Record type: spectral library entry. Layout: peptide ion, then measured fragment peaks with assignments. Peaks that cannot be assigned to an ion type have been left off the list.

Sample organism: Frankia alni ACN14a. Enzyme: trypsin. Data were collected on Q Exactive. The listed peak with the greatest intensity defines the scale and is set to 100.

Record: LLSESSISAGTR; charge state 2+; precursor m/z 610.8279
- 86.097 (69) (immonium L/I);
- 102.056 (4) (immonium E);
- 173.128 (2) (int LS-CO);
- 175.119 (14) (y1);
- 189.087 (7) (int SE-CO);
- 199.071 (3) (int SE-H2O);
- 199.181 (89) (a2);
- 201.124 (6) (int LS);
- 217.082 (14) (int SE);
- 227.176 (32) (b2);
- 286.103 (3) (int SES-H2O);
- 296.197 (4) (b3-H2O);
- 304.115 (4) (int SES);
- 314.208 (7) (b3);
- 333.188 (5) (y3);
- 404.225 (6) (y4);
- 425.240 (3) (b4-H2O);
- 488.740 (3) (y10-H2O²⁺);
- 491.258 (25) (y5);
- 602.320 (3) (parent-NH3²⁺);
- 604.340 (10) (y6);
- 691.374 (19) (y7);
- 778.405 (42) (y8);
- 889.431 (3) (y9-H2O);
- 907.449 (16) (y9);
- 976.471 (7) (y10-H2O);
- 994.481 (100) (y10);
- 1107.561 (7) (y11)
How sure: 0.99

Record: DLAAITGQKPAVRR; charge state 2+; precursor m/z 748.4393
- 112.087 (5) (immonium R-NH3);
- 131.082 (10) (int TG-CO);
- 157.109 (8) (y1-H2O);
- 159.077 (10) (int TG);
- 175.119 (57) (y1);
- 201.123 (10) (a2);
- 229.118 (14) (b2);
- 300.156 (29) (b3);
- 371.193 (32) (b4);
- 456.285 (6) (y8²⁺);
- 484.277 (5) (b5);
- 498.294 (6) (y9-NH3²⁺);
- 506.807 (8) (y9²⁺);
- 554.836 (3) (y10-NH3²⁺);
- 563.350 (7) (y10²⁺);
- 581.355 (10) (y5-NH3);
- 598.379 (11) (y5);
- 598.867 (7) (y11²⁺);
- 599.373 (8) (y11²⁺ 13C);
- 625.871 (7) (y12-NH3²⁺);
- 634.391 (9) (y12²⁺);
- 682.417 (8) (y13-NH3²⁺);
- 690.925 (100) (y13²⁺);
- 739.436 (21) (parent-H2O²⁺);
- 739.929 (80) (parent-NH3²⁺);
- 911.559 (7) (y8);
- 995.583 (15) (y9-NH3);
- 1012.606 (12) (y9);
- 1125.682 (6) (y10);
- 1321.758 (19) (b13)
How sure: 0.99

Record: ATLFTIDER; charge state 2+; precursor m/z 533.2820
- 74.061 (2) (immonium T);
- 86.097 (100) (immonium L/I);
- 120.081 (22) (immonium F);
- 145.097 (26) (a2);
- 155.082 (15) (b2-H2O);
- 158.092 (3) (y1-NH3);
- 173.092 (29) (b2);
- 175.119 (22) (y1);
- 187.144 (16) (int TL-CO);
- 197.128 (3) (int TL-H2O);
- 215.139 (7) (int TL);
- 221.127 (3) (int FT-CO);
- 233.165 (22) (int LF-CO);
- 249.123 (4) (int FT);
- 261.160 (6) (int LF);
- 268.165 (45) (b3-H2O);
- 286.175 (3) (b3);
- 287.136 (2) (y2-NH3);
- 304.161 (82) (y2);
- 344.198 (3) (int TLF-H2O);
- 362.206 (3) (int TLF);
- 381.693 (5) (y6-H2O²⁺);
- 402.161 (4) (y3-NH3);
- 419.188 (13) (y3);
- 438.232 (4) (y7-H2O²⁺);
- 615.312 (3) (y5-H2O);
- 633.320 (67) (y5);
- 762.377 (9) (y6-H2O);
- 780.388 (73) (y6);
- 875.462 (2) (y7-H2O);
- 876.450 (1) (y7-NH3);
- 893.473 (25) (y7)
How sure: 0.99